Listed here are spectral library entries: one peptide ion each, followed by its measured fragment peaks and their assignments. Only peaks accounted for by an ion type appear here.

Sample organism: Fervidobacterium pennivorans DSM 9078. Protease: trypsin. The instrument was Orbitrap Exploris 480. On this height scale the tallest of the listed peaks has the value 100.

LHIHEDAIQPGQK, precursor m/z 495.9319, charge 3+
129.102 ... 100 = y1-H2O
130.086 ... 17 = y1-NH3
147.113 ... 25 = y1
223.155 ... 16 = a2
251.150 ... 29 = b2
258.146 ... 9 = y2-NH3
283.140 ... 20 = internal QPG
332.192 ... 15 = y3
373.184 ... 28 = b6^2
408.702 ... 27 = b7^2
429.245 ... 71 = y4
540.277 ... 29 = y5-NH3
745.363 ... 11 = b6
816.399 ... 32 = b7
929.485 ... 10 = b8
Chance of being right: 99%

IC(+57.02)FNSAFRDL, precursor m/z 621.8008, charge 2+
120.081 ... 37 = imm. F
133.043 ... 14 = imm. C(cam)
229.118 ... 4 = y2-H2O
246.127 ... 14 = a2
274.122 ... 32 = b2
403.228 ... 5 = y3
422.149 ... 4 = internal C(+57.02)FN
550.300 ... 11 = y4
708.367 ... 25 = y6
805.384 ... 10 = y7-NH3
822.409 ... 48 = y7
952.453 ... 12 = y8-NH3
969.478 ... 100 = y8
1112.484 ... 6 = y9-NH3
1129.508 ... 34 = y9
Chance of being right: 99%